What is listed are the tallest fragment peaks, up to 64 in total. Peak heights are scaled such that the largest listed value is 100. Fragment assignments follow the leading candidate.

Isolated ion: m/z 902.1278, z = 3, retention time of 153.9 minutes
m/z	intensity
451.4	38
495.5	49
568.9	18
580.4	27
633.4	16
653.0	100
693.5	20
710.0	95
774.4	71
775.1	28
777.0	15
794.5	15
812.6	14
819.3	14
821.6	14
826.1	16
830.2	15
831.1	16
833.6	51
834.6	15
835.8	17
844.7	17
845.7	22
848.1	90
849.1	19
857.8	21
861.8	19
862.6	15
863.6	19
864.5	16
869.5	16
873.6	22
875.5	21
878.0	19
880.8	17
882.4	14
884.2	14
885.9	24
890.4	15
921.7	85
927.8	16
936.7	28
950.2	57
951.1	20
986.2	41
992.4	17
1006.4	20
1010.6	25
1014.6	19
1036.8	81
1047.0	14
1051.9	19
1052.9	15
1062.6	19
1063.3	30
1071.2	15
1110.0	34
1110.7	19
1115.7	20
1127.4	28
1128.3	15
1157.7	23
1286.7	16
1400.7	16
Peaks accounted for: 451.4 [y1 +K[+304.2071]]; 833.6 [y5]; 495.5 [y6^2+ +R]; 568.9 [y7^2+ +F]; 653.0 [y9^2+ +PA]; 710.0 [y10^2+ +N]; 774.4 [y11^2+ +E]; 848.1 [y12^2+ +F]; 921.7 [y13^2+ +F]; 986.2 [y14^2+ +E]; 1036.8 [y15^2+ +T]; 1110.0 [y16^2+ +F]; 633.4 [b5]; 863.6 [b7 +TE]; 1010.6 [b8 +F]; 1157.7 [b9 +F]; 1286.7 [b10 +E]; 1400.7 [b11 +N]; 936.7 [b15^2+]; 1071.2 [b18^2+ +PDG]; 992.4 [b8-H2O]; 834.6 [y5 isotope]
First choice: DIEQFTEFFENPAFRPDGLK[+304.2071] (0.99)
PTMs: a TMTpro tag on K20; Elemental formula: C119[13C]7H183N27[15N]2O37; Calculated mass: 2703.3505 Da; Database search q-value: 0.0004; Species: Homo sapiens; Precursor neutral mass: 2703.362 Da

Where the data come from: Sample organism: Homo sapiens. Sample details: strain: Ramos; material: cells. The sample was digested using trypsin. Ion dissociation was performed by CID. MS2 resolution: low (0.5 m/z tolerance).